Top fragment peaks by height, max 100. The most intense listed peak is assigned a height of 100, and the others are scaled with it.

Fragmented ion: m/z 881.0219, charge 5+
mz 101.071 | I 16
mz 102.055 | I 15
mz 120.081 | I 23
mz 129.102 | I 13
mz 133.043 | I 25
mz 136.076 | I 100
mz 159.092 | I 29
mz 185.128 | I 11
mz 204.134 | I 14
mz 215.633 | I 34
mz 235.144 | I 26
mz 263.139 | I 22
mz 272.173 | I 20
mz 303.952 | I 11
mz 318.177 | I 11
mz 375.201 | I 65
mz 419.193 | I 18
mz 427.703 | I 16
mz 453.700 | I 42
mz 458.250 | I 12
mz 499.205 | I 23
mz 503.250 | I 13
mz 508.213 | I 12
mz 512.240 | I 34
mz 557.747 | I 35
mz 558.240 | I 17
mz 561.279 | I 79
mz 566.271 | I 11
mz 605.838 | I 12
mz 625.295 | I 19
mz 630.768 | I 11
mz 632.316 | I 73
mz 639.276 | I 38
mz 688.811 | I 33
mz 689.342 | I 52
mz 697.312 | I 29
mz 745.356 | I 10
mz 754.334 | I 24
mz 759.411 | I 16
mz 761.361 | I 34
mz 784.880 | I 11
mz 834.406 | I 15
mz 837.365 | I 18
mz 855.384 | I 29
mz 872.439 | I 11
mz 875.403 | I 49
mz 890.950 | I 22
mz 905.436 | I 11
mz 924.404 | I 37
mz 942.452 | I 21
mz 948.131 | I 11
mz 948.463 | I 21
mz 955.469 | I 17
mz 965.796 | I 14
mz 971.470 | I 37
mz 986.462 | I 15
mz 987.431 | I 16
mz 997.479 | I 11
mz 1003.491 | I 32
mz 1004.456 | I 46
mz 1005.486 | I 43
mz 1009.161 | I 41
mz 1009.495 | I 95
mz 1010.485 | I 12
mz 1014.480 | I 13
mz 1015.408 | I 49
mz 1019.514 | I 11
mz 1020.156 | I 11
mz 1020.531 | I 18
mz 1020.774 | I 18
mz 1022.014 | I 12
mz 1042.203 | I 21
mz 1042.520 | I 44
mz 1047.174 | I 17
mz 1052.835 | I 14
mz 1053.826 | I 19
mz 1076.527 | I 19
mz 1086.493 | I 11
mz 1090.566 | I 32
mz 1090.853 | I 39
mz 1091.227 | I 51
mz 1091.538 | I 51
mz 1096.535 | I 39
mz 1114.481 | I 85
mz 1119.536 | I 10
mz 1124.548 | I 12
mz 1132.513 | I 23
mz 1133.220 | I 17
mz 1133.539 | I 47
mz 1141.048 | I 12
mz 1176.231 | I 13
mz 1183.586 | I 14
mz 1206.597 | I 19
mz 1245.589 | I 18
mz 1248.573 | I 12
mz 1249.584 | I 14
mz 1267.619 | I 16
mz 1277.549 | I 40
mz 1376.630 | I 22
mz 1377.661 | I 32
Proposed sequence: RFDFMGTC[Carbamidomethyl]VYVLAQTC[Carbamidomethyl]GNRPGLHQFTVLQENEAWGNGK (prob. 99%)
Elemental formula: C193H290N56O57S3 | Calculated monoisotopic mass: 4400.0678 Da | Mass error: +1.2 ppm | Intensity explained: 59% | Backbone bonds with an ion: 19 of 37 | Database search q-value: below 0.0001 | Protein match: Mucin-2 (Fcgbp, E9Q9C6) | Position in protein: 851-888 | Organism: Mus musculus | Measured neutral mass: 4400.073 Da | Order not fixed by the main ion series: R1-F4, A13-V27, G37-K38
Ion assignments:
* 101.071 = imm Q
* 102.055 = imm E
* 120.081 = imm F
* 129.102 = y1-H2O
* 133.043 = imm C(cam)
* 136.076 = imm Y
* 159.092 = imm W
* 185.128 = int LA
* 204.134 = y2
* 235.144 = int VY-CO
* 263.139 = int VY
* 318.177 = y3
* 375.201 = y4
* 419.193 = b7-H2O^2
* 499.205 = b8-H2O^2
* 508.213 = b8^2
* 557.747 = b9^2
* 558.240 = y10-NH3^2
* 561.279 = y5
* 566.271 = b4
* 630.768 = b10-NH3^2
* 632.316 = y6
* 639.276 = b10^2
* 688.811 = b11^2
* 697.312 = b5
* 745.356 = b12^2
* 754.334 = b6
* 761.361 = y7
* 837.365 = b7-H2O
* 855.384 = b7
* 875.403 = y8
* 971.470 = y26^3
* 987.431 = y9-NH3
* 1004.456 = y9
* 1005.486 = y18-H2O^2
* 1009.161 = y27^3
* 1009.495 = y27^3 M+1
* 1015.408 = b8
* 1042.203 = y28^3
* 1052.835 = b27^3
* 1086.493 = a9
* 1096.535 = y29^3
* 1114.481 = b9
* 1132.513 = y10
* 1133.220 = b29^3
* 1176.231 = b30^3
* 1245.589 = y11
* 1277.549 = b10
* 1376.630 = b11

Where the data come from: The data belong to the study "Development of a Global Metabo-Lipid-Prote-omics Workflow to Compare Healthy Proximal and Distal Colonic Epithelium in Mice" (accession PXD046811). The sample material stems from Mus musculus. Experimental condition: genotype: wild type; health: healthy. Proteins were proteolysed with trypsin. Fragmentation by HCD; spectra measured on Q Exactive HF-X.